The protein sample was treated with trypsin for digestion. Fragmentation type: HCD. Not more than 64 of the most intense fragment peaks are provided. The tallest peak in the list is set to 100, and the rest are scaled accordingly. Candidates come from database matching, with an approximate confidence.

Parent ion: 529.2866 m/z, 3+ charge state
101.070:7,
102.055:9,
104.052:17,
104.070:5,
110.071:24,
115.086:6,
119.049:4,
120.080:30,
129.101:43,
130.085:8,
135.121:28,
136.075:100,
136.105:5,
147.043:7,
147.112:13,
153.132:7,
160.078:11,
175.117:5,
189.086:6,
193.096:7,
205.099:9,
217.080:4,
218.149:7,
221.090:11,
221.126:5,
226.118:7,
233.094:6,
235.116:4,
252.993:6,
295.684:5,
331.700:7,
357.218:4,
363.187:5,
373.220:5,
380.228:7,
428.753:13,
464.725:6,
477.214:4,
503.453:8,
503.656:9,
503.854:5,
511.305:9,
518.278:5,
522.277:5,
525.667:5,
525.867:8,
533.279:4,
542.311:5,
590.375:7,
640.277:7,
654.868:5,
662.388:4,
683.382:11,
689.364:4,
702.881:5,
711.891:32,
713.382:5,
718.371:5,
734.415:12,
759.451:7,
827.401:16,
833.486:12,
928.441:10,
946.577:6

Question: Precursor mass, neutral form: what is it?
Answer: That works out to 1584.838 Da: (m/z − 1.00728) × 3.

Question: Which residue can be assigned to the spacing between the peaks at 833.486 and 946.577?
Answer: The interval measures 113.091 and matches leucine or isoleucine (L/I), residue mass 113.084.

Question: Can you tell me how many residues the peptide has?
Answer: 15 residues.

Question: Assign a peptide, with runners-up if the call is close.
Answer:
1. YGGPQHIVGSPFKAK: 99%

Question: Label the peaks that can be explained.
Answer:
m/z 101.070: imm. Q
m/z 110.071: imm. H
m/z 120.080: imm. F
m/z 129.101: y1-H2O
m/z 130.085: y1-NH3
m/z 136.075: imm. Y
m/z 147.112: y1
m/z 193.096: a2
m/z 218.149: y2
m/z 221.090: b2
m/z 226.118: PQ internal
m/z 295.684: y5++
m/z 373.220: PFK internal
m/z 542.311: y10++
m/z 590.375: y5
m/z 640.277: b6
m/z 654.868: y12++
m/z 683.382: y13++
m/z 702.881: y14-H2O++
m/z 711.891: y14++
m/z 734.415: y7
m/z 833.486: y8
m/z 946.577: y9